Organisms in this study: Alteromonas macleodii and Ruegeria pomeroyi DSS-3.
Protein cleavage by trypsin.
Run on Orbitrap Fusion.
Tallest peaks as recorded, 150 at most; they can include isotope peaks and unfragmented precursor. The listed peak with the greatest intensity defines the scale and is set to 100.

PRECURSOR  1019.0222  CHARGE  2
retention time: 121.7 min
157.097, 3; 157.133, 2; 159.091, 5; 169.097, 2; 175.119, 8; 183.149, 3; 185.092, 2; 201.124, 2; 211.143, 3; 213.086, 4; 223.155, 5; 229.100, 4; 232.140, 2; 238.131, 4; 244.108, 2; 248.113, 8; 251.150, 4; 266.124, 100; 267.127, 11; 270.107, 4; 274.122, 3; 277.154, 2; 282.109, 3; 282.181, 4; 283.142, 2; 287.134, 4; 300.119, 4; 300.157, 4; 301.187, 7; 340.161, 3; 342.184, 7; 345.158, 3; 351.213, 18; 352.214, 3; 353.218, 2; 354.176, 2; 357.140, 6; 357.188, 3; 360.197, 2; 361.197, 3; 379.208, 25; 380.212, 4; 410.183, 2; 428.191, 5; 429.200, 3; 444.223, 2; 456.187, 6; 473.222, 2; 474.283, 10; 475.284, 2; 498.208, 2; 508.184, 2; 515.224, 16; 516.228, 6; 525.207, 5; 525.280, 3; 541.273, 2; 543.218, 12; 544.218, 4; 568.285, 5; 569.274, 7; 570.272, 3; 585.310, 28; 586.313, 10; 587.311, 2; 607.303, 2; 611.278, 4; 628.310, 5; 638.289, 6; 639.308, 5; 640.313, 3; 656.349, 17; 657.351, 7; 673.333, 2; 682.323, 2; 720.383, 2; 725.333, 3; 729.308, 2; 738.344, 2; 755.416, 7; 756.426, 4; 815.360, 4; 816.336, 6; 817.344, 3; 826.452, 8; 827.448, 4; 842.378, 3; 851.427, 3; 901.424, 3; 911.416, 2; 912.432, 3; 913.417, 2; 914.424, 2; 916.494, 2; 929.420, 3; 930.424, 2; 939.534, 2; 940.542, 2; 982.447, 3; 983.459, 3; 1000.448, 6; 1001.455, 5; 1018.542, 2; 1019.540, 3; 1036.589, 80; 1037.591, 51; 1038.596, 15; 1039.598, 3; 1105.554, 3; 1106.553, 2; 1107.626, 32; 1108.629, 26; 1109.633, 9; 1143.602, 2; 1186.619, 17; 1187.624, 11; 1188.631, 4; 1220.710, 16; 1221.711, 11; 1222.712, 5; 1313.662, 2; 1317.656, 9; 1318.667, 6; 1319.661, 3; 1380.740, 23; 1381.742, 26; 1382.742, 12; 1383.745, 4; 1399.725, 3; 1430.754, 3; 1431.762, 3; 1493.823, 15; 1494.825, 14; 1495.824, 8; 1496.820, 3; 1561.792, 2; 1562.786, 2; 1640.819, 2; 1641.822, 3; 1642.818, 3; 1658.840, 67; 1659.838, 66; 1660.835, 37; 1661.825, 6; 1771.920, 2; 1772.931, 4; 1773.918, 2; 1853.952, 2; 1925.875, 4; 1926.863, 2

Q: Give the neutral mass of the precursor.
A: (m/z − 1.00728) × 2 = 2036.030 Da.

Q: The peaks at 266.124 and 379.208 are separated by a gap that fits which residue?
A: That is a gap of 113.084, so it matches leucine or isoleucine (L/I) (residue mass 113.084).

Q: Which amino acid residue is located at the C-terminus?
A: R (arginine).

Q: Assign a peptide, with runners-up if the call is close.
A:
* AGHIPMLMPTLQSADLWR - 98%

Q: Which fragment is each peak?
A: 159.09: W immonium, 175.12: y1, 238.13: a3, 248.11: b3-H2O, 266.12: b3, 267.13: b3 iso1, 287.13: int. QSA, 300.16: int. ADL, 342.18: int. IPM, 351.21: a4, 352.21: a4 iso1, 361.20: y2, 379.21: b4, 380.21: b4 iso1, 473.22: int. PMLM, 474.28: y3, 475.28: y3 iso1, 607.30: b6, 720.38: b7, 851.43: b8, 1186.62: y10, 1187.62: y10 iso1, 1188.63: y10 iso2, 1317.66: y11, 1318.67: y11 iso1, 1319.66: y11 iso2, 1430.75: y12, 1431.76: y12 iso1, 1561.79: y13, 1562.79: y13 iso1, 1640.82: y14-H2O, 1641.82: y14-NH3, 1642.82: y14-NH3 iso1, 1658.84: y14, 1659.84: y14 iso1, 1660.84: y14 iso2, 1661.83: y14 iso3, 1771.92: y15, 1772.93: y15 iso1
Likely co-fragmented peptide: SPDGWLC(cam)LAPLAVAPGAQGR (2+, m/z 1018.52): 185.09: b2, 232.14: y2, 300.12: b3, 357.14: b4, 360.20: y3, 543.22: b5, 585.31: y6, 656.35: y7, 755.42: y8, 816.34: b7, 826.45: y9, 929.42: b8, 939.53: y10, 1000.45: b9, 1036.59: y11, 1107.63: y12, 1220.71: y13, 1380.74: y14, 1493.82: y15